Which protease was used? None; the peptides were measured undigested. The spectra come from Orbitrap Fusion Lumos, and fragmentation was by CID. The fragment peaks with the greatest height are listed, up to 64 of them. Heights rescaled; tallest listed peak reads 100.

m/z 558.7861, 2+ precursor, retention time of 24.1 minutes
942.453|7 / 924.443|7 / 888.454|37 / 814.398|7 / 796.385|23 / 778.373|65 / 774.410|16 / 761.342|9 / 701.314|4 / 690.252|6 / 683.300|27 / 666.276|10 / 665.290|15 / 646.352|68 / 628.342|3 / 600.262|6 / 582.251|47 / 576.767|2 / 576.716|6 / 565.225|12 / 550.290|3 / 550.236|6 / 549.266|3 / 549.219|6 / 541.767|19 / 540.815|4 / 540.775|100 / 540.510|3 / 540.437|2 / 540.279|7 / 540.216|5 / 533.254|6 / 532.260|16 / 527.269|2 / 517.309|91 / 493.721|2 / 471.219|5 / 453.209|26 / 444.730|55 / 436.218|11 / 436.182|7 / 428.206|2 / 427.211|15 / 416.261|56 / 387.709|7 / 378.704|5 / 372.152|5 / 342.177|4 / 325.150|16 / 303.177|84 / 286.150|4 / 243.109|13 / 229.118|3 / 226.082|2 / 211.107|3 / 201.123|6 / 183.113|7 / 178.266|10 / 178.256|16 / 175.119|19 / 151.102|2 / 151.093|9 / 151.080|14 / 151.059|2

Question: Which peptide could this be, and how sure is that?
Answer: EVNQETIQR [high]

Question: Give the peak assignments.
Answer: 517.309 (y4) | 303.177 (y2) | 646.352 (y5) | 416.261 (y3) | 444.730 (y7 2+) | 582.251 (b5-H2O) | 888.454 (y7) | 683.300 (b6-H2O) | 453.209 (b4-H2O) | 796.385 (b7-H2O) | 175.119 (y1) | 774.410 (y6) | 325.150 (b3-H2O) | 243.109 (internal NQ) | 436.218 (y7-NH3 2+) | 387.709 (y6 2+) | 814.398 (b7) | 942.453 (b8) | 924.443 (b8-H2O) | 201.123 (a2) | 600.262 (b5) | 378.704 (y6-H2O 2+) | 471.219 (b4) | 372.152 (internal NQE) | 342.177 (internal VNQ) | 286.150 (y2-NH3) | 701.314 (b6) | 211.107 (b2-H2O) | 229.118 (b2) | 628.342 (y5-H2O)

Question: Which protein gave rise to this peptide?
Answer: SS18-like protein 2 (SS18L2, Q9UHA2), residues 15 to 23.

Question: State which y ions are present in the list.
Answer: y1, y2, y3, y4, y5, y6 and y7.